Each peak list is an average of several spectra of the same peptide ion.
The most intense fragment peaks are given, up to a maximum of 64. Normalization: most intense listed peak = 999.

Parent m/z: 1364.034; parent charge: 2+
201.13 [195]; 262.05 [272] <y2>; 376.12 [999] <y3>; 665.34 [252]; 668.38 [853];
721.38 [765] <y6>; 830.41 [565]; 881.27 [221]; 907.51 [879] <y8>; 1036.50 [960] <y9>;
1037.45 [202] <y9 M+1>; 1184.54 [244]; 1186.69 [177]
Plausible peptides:
  SM[+15.9949]DAES[+79.9663]PISGQISEYEDAETDNSR | doubtful
  SM[+15.9949]DAESPISGQIS[+79.9663]EYEDAETDNSR | doubtful
  S[+79.9663]M[+15.9949]DAESPISGQISEYEDAETDNSR | doubtful
  SM[+15.9949]DAESPIS[+79.9663]GQISEYEDAETDNSR | doubtful

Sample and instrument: The biological source of the sample is Zea mays. Fragmentation = HCD. Fragment m/z values are accurate only to about 0.5.